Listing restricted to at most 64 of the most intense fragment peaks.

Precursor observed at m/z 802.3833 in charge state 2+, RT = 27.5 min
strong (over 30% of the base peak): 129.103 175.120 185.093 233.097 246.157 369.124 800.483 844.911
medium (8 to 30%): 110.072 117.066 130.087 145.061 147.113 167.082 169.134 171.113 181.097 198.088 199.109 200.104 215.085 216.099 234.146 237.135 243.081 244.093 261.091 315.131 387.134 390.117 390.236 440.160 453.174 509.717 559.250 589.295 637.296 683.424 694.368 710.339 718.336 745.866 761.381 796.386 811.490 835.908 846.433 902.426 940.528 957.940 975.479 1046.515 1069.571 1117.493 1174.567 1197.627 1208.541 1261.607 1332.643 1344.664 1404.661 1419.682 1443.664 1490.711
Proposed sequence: QMM[Oxidation]QEEQPLQVAR
Assignment confidence: near certain, 99%
Modifications: oxidation on M3
Calculated mass: 1602.7494 Da
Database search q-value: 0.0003
Precursor neutral mass: 1602.752 Da
Peak identities: {"246.157": "y2", "175.120": "y1", "243.081": "b2-NH3", "683.424": "y6", "940.528": "y8", "1069.571": "y9", "1344.664": "y11", "390.117": "b3-NH3", "1197.627": "y10", "811.490": "y7"}
Probable second peptide in the scan: EMGSAQDPTASASQAEKEEVDAR [z=3] - b2 261.091, y5 589.295, y6 718.336, y7 846.433, y8 975.479, y9 1046.515, y11 1261.607, y12 1332.643, y13 1419.682, y14 1490.711

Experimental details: The digestion used trypsin. Precursor fragmentation: HCD.